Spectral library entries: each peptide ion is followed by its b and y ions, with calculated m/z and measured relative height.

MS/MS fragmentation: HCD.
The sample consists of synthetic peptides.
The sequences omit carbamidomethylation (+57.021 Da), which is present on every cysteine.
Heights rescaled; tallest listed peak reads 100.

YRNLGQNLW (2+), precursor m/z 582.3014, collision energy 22
205.097 100 y1
318.181 24 y2
320.172 5 b2
366.693 2 b6++
423.714 43 b7++
432.224 6 y3
434.215 3 b3
480.257 76 b8++
547.299 14 b4
560.283 3 y4
604.320 6 b5
617.304 2 y5
732.379 17 b6
844.431 1 y7
846.422 33 b7
959.506 65 b8

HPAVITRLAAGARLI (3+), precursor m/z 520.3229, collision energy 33
132.102 2 y1
235.119 17 b2
521.330 4 y10++
529.346 2 y5
577.872 10 y11++
600.383 3 y6
627.406 22 y12++
662.925 44 y13++
671.420 2 y7
711.451 100 y14++
784.504 2 y8

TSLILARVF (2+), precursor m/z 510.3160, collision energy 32
166.086 9 y1
189.087 17 b2
265.155 2 y2
302.171 16 b3
415.255 4 b4
421.256 6 y3
492.293 37 y4
605.377 100 y5
718.461 66 y6
755.477 2 b7
831.545 30 y7
854.546 1 b8
918.577 6 y8

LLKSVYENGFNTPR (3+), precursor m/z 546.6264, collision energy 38
175.119 54 y1
227.175 5 b2
244.135 4 y4++
272.172 43 y2
373.219 29 y3
487.262 100 y4
541.371 4 b5
634.331 30 y5
691.352 50 y6
805.395 32 y7
934.438 7 y8
1097.501 4 y9

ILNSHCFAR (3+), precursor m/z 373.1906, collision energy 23
175.119 6 y1
227.175 7 b2
246.156 1 y2
345.661 13 y5++
389.177 14 y6++
393.224 2 y3
446.198 75 y7++
502.740 100 y8++
553.255 10 y4
690.314 5 y5
777.346 5 y6

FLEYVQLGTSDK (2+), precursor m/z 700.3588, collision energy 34
147.113 9 y1
261.160 100 b2
262.140 10 y2
349.172 24 y3
390.202 43 b3
424.230 2 y8++
450.219 23 y4
507.241 81 y5
553.266 7 b4
620.325 61 y6
652.334 2 b5
748.384 40 y7
847.452 50 y8
1010.515 50 y9
1139.558 61 y10
1252.642 6 y11

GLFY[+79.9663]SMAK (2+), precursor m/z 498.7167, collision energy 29
147.113 12 y1
171.113 13 b2
218.150 4 y2
318.181 2 b3
349.190 4 y3
413.664 43 y6++
436.222 16 y4
470.206 4 y7++
679.252 39 y5
826.320 100 y6